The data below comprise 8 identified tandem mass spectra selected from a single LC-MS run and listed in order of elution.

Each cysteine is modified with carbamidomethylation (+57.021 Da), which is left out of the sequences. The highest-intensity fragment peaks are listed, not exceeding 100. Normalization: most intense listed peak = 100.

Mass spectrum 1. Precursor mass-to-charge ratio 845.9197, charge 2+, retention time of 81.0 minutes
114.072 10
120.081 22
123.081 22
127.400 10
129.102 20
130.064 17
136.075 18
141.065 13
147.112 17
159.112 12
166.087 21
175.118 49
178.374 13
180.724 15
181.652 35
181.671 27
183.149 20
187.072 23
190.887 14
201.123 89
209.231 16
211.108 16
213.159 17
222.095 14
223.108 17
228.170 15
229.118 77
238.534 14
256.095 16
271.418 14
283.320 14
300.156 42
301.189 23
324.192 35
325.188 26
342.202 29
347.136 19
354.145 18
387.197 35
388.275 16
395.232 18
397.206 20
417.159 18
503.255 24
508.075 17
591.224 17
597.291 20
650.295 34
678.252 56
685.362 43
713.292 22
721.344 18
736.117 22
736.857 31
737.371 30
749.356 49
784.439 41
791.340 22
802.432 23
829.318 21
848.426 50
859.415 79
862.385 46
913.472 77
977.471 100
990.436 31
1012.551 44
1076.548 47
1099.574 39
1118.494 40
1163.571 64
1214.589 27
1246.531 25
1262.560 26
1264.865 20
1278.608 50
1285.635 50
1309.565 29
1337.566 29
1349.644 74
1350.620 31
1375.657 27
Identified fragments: y8 at 977.471 | a2 at 201.123 | y8-CH4SO at 913.472 | b2 at 229.118 | y12 at 1349.644 | y10 at 1163.571 | y7 at 848.426 | y11 at 1278.608 | y12-CH4SO at 1285.635 | y1 at 175.118 | y6 at 749.356 | y9 at 1076.548 | y6-CH4SO at 685.362 | int(IAD) at 300.156 | y10-CH4SO at 1099.574 | b3-H2O at 324.192 | y5 at 650.295 | b3 at 342.202 | y4 at 503.255 | b6-H2O at 597.291 | int(M[Oxidation]QA) at 347.136 | b4-H2O at 395.232 | b2-H2O at 211.108
Candidates: {"EVIADSVEVVM[Oxidation]QAER": 0.99}
Mods: oxidation on M11
Calculated monoisotopic mass: 1689.8244 Da
Intensity explained: 44%
Source protein: Dihydroxy-acid dehydratase (ilvD, P9WKJ5)
Residues: 113-127

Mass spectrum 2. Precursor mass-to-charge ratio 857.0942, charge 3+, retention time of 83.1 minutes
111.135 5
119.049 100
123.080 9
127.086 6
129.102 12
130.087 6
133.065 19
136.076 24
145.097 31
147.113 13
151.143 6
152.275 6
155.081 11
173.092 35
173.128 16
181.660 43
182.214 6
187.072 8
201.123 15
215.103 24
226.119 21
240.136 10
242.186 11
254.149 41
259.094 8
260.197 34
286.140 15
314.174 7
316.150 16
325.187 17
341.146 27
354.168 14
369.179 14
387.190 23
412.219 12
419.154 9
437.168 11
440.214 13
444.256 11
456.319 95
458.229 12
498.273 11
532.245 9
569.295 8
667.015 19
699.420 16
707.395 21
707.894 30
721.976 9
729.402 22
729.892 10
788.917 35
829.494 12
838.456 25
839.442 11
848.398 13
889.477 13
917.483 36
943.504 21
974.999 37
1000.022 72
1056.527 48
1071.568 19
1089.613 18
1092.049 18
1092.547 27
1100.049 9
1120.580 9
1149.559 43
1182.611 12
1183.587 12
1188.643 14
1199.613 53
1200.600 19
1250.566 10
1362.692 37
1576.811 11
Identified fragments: y4 at 456.319 | y10 at 1199.613 | y18++ at 1056.527 | y20++ at 1149.559 | b3-H2O at 254.149 | y11 at 1362.692 | y17++ at 974.999 | y16++ at 917.483 | y13++ at 788.917 | b2 at 173.092 | y2 at 260.197 | a2 at 145.097 | y19++ M+1 at 1092.547 | y14++ at 838.456 | int(VD) at 215.103 | imm(Y) at 136.076 | b4 at 387.190 | y8 at 943.504 | y9 at 1071.568 | y19++ at 1092.049 | int(TVD) at 316.150 | int(TV-CO) at 173.128 | int(VDA) at 286.140 | int(TV) at 201.123 | b4-H2O at 369.179 | y1 at 147.113 | b5-H2O at 440.214 | y10-NH3 at 1182.611 | y1-H2O at 129.102 | b5 at 458.229 | b2-H2O at 155.081 | y13 at 1576.811 | int(YDGT) at 437.168 | y2-H2O at 242.186 | int(DA) at 187.072 | y1-NH3 at 130.087
Candidates: {"ATVDAYDGTVTLYQQDEKDPVLK": 0.99}
Mods: none
Calculated monoisotopic mass: 2568.2595 Da
Intensity explained: 56%
Source protein: UPF0182 protein Rv3193c (Rv3193c, P9WFL3)
Residues: 650-672

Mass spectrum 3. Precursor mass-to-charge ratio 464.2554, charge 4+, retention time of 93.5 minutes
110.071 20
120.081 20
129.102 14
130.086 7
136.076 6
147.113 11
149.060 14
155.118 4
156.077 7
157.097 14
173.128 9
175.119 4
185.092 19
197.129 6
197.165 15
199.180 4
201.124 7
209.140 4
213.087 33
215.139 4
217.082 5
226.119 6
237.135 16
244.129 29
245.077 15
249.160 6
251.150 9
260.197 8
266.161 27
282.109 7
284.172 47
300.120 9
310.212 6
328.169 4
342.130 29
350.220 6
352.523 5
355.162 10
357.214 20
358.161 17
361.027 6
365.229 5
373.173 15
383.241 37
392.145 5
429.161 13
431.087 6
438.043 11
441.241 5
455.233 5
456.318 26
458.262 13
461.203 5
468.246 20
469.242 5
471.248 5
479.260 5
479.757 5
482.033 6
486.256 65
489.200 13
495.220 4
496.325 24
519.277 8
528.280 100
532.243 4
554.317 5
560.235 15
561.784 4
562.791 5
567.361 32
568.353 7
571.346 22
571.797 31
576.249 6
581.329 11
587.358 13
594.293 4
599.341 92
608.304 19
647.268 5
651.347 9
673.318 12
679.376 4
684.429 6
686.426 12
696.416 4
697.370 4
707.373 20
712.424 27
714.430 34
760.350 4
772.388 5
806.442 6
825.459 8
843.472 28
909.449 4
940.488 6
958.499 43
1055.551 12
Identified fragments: y9++ at 528.280 | b5 at 599.341 | b4 at 486.256 | y2 at 284.172 | y8 at 958.499 | y3 at 383.241 | y6 at 714.430 | int(PD) at 213.087 | y5 at 567.361 | y10++ at 571.797 | int(PDE) at 342.130 | b2 at 244.129 | y7 at 843.472 | b6 at 712.424 | y2-H2O at 266.161 | y4 at 496.325 | a5 at 571.346 | imm(H) at 110.071 | b4-H2O at 468.246 | imm(F) at 120.081 | int(SP) at 185.092 | int(DEL) at 358.161 | int(VH) at 237.135 | b3 at 373.173 | int(PDEFA) at 560.235 | int(DE) at 245.077 | int(SP-CO) at 157.097 | y1-H2O at 129.102 | a4 at 458.262 | int(PDEF) at 489.200 | int(SPDE) at 429.161 | y9 at 1055.551 | int(PDEFAI) at 673.318 | b5-H2O at 581.329 | y1 at 147.113 | b3-H2O at 355.162 | int(SPD) at 300.120 | int(LS-CO) at 173.128 | y7-H2O at 825.459 | y9-H2O++ at 519.277 | y1-NH3 at 130.086 | int(SPD-H2O) at 282.109 | int(LS) at 201.124 | b2-H2O at 226.119 | int(IVH) at 350.220 | a6 at 684.429 | y8-H2O at 940.488 | y9+++ at 352.523 | int(DEF) at 392.145 | int(DE-CO) at 217.082 | y8++ at 479.757 | int(DELL) at 471.248 | y10-H2O++ at 562.791 | y3-H2O at 365.229 | b10-H2O++ at 561.784 | int(VH-CO) at 209.140
Candidates: {"KDELLLSPDEFAIVHK": 0.99}
Mods: none
Calculated monoisotopic mass: 1852.9935 Da
Intensity explained: 77%
Source protein: Transcription termination factor Rho (rho, P9WHF3)
Residues: 542-557
Probably co-isolated: IHLDEVVMPVLK [z=3] - b2 at 251.150 | y2 at 260.197 | y4 at 456.318 | b4 at 479.260 | y5 at 587.358 | b5 at 608.304 | y6 at 686.426 | b6 at 707.373 | b7 at 806.442

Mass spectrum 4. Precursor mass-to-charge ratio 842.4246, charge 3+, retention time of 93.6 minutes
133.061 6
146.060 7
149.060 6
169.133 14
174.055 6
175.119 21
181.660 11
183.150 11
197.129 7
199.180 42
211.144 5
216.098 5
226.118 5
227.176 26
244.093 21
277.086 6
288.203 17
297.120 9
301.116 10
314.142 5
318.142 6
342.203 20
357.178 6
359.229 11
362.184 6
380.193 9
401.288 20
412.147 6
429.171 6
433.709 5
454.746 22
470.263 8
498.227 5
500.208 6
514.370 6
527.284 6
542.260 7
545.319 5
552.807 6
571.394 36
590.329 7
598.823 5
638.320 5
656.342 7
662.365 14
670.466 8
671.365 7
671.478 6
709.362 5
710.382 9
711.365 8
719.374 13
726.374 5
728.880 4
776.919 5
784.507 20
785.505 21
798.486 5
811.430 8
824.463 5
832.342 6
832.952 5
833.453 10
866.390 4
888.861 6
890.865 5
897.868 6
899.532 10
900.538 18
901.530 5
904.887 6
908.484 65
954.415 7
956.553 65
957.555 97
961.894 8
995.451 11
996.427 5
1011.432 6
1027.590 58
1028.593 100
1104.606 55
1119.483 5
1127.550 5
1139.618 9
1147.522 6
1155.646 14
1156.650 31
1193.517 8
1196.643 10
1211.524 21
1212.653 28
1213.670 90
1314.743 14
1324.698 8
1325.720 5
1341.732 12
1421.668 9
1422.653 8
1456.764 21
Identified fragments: y8 at 908.484 | y10 at 1104.606 | y8++ at 454.746 | b10 at 1211.524 | y1 at 175.119 | y12 at 1314.743 | b6 at 719.374 | b8 at 995.451 | b12 at 1421.668 | y6 at 710.382 | b3 at 380.193 | b10-H2O at 1193.517 | y7 at 811.430 | b5 at 590.329 | y10++ at 552.807 | b10-CH4SO at 1147.522 | b3-H2O at 362.184 | b8++ at 498.227 | b7++ at 433.709
Candidates: {"HELPLEM[Oxidation]ESEPLPVPTTAIYSR": 0.99}
Mods: oxidation on M7
Calculated monoisotopic mass: 2524.2519 Da
Intensity explained: 20%
Source protein: Alpha/beta hydrolase (Rv1192, O05294)
Residues: 172-193
Probably co-isolated: LLDQGQAGDNVGLLLR [z=2] - b2 at 227.176 | y2 at 288.203 | b3 at 342.203 | y3 at 401.288 | b4 at 470.263 | y4 at 514.370 | b5 at 527.284 | y5 at 571.394 | y6 at 670.466 | b7 at 726.374 | y7 at 784.507 | y8 at 899.532 | y9 at 956.553 | y10 at 1027.590 | y11 at 1155.646

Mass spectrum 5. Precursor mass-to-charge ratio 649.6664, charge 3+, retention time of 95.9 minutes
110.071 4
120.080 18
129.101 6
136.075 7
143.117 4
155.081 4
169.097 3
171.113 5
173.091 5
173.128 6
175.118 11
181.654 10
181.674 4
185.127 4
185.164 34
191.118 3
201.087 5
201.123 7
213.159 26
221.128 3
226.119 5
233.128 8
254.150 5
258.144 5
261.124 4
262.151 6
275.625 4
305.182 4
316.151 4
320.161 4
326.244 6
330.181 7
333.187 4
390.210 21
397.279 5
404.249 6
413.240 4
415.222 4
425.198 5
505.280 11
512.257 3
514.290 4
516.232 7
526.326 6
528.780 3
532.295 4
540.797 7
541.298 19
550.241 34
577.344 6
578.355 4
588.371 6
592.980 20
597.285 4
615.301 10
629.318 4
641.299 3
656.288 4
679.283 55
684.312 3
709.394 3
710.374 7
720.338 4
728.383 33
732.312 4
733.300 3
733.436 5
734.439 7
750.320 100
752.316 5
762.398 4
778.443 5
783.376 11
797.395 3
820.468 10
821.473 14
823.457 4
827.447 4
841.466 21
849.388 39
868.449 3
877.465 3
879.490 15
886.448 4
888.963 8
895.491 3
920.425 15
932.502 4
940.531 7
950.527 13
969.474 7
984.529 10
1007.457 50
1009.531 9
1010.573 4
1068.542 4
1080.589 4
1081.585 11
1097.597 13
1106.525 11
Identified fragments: y7 at 750.320 | y6 at 679.283 | y10 at 1007.457 | y8 at 849.388 | y5 at 550.241 | a2 at 185.164 | b7 at 728.383 | b2 at 213.159 | y4 at 390.210 | b8 at 841.466 | y9 at 920.425 | y1 at 175.118 | y11 at 1106.525 | b7-H2O at 710.374 | b9 at 940.531 | b3 at 326.244 | y2 at 262.151 | b5 at 526.326 | int(AV) at 171.113 | y8++ at 425.198 | int(AE) at 201.087 | int(VSA) at 258.144 | b4 at 397.279 | int(SDLV) at 415.222 | b8-H2O at 823.457 | int(AV-CO) at 143.117 | int(SDL) at 316.151 | y3 at 333.187 | int(IA) at 185.127 | y7-H2O at 732.312 | b11-H2O at 1080.589 | y5++ at 275.625 | y7-NH3 at 733.300
Candidates: {"VLIAESDLVSAVAECGASR": 0.99}
Mods: only the fixed ones
Calculated monoisotopic mass: 1945.9779 Da
Intensity explained: 56%
Source protein: Medium/long-chain-fatty-acid--CoA ligase FadD6 (fadD6, O05307)
Residues: 147-165
Probably co-isolated: ATPGVVQEVVSVAAEHAER [z=3] - b2 at 173.091 | y4 at 512.257 | y5 at 641.299 | y7 at 783.376 | y9 at 969.474 | y10 at 1068.542

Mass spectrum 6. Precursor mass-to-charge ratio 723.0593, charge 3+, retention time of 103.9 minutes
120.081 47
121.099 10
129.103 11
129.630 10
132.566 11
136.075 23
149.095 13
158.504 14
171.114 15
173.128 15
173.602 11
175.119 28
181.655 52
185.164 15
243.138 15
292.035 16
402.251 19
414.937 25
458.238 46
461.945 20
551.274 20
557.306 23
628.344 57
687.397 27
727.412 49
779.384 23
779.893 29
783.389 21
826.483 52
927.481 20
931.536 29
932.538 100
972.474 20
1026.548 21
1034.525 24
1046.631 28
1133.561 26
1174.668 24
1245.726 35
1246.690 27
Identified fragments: y6 at 628.344 | y8 at 826.483 | y7 at 727.412 | y4 at 458.238 | y1 at 175.119 | y5 at 557.306 | b11 at 1026.548 | b10 at 927.481 | b2 at 171.114
Candidates: {"AVDGLLDSGVVDTVVVAVPADR": 0.90}
Mods: none
Calculated monoisotopic mass: 2166.1532 Da
Intensity explained: 29%
Source protein: 2-C-methyl-D-erythritol 4-phosphate cytidylyltransferase (ispD, P9WKG9)
Residues: 41-62

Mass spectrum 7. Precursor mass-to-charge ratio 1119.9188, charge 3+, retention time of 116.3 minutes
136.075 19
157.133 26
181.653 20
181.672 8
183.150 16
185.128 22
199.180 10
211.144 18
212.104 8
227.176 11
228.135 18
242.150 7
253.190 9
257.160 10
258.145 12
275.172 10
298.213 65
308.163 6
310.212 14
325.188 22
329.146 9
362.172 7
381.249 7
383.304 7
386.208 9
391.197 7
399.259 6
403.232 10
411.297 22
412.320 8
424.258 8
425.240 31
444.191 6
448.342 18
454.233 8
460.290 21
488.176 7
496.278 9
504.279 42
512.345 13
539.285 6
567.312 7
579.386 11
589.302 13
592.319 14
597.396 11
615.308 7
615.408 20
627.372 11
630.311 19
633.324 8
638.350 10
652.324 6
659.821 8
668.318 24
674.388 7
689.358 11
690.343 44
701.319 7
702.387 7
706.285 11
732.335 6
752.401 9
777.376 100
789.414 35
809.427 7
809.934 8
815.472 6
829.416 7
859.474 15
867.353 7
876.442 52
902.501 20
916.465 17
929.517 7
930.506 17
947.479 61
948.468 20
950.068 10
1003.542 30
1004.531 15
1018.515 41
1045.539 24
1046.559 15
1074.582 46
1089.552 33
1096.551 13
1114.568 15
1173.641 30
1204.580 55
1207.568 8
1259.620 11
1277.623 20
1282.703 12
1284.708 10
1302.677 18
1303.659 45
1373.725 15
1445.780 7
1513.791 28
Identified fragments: y7 at 777.376 | b3 at 298.213 | y9 at 947.479 | y12 at 1204.580 | y8 at 876.442 | y13 at 1303.659 | y6 at 690.343 | y4 at 504.279 | y10 at 1018.515 | y11 at 1089.552 | int(PLVD) at 425.240 | y15 at 1513.791 | a2 at 157.133 | b2 at 185.128 | b4 at 411.297 | int(INP) at 325.188 | b12 at 1277.623 | imm(Y) at 136.075 | int(VQ) at 228.135 | int(PL) at 211.144 | b9 at 916.465 | int(PL-CO) at 183.150 | b11 at 1114.568 | int(PLV) at 310.212 | b11-H2O at 1096.551 | b5 at 512.345 | int(PTYVQ) at 589.302 | y2-NH3 at 258.145 | int(IL) at 227.176 | b6 at 627.372 | b12-H2O at 1259.620 | int(IL-CO) at 199.180 | y2-H2O at 257.160 | y3 at 403.232 | y2 at 275.172 | int(PLVDA) at 496.278 | int(DAAA) at 329.146 | y3-NH3 at 386.208 | int(NPLV) at 424.258 | int(NP) at 212.104 | y5 at 633.324 | a4 at 383.304 | int(PTYVQL) at 702.387 | int(YVQ) at 391.197 | int(PTY) at 362.172 | y5-H2O at 615.308 | int(PLVDAA) at 567.312 | int(QL) at 242.150 | y5-H2O++ at 308.163 | y13++ at 652.324
Candidates: {"AILLTDSDSPTYVQLINPLVDAAAVSGETQQK": 0.99}
Mods: none
Calculated monoisotopic mass: 3356.7351 Da
Intensity explained: 61%
Source protein: ESX-3 secretion system protein EccC3 (eccC3, P9WNA9)
Residues: 1295-1326
Probably co-isolated: VLHQNPAVADPM[Oxidation]GAAFDYAAEVATIDVDALTR [z=3] - y4 at 460.290 | b5 at 592.319 | y6 at 674.388 | y7 at 789.414 | b8 at 859.474 | y8 at 902.501 | y9 at 1003.542 | b10 at 1045.539 | y10 at 1074.582 | y11 at 1173.641 | y13 at 1373.725

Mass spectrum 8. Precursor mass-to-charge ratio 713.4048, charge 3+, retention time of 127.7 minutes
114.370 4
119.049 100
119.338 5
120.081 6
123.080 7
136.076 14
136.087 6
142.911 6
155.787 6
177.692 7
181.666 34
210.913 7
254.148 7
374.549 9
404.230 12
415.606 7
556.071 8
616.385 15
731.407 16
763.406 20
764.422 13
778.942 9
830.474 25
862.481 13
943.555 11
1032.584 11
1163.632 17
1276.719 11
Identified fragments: y8 at 830.474 | b7 at 763.406 | y11 at 1163.632 | y7 at 731.407 | y6 at 616.385 | imm(Y) at 136.076 | b8 at 862.481 | y4 at 404.230 | b10 at 1032.584 | y9 at 943.555 | y12 at 1276.719
Candidates: {"HVLVANEVLGYIVDIVGATR": 0.90}
Mods: none
Calculated monoisotopic mass: 2137.1895 Da
Intensity explained: 41%
Source protein: Probable methanol dehydrogenase transcriptional regulatory protein MoxR2 (moxR2, I6YGX9)
Residues: 261-280

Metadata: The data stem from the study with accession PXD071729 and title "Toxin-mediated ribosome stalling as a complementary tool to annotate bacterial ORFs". The sample was prepared from Mycobacterium tuberculosis H37Rv. Cultures induced with anhydrotetracycline 36 h, labelled with azidohomoalanine 12 h; newly synthesized proteins captured on alkyne click-chemistry resin, on-column trypsin digestion; label-free LC-MS/MS on Orbitrap Eclipse. The protease here was trypsin. The experiment used Orbitrap Eclipse as its mass spectrometer.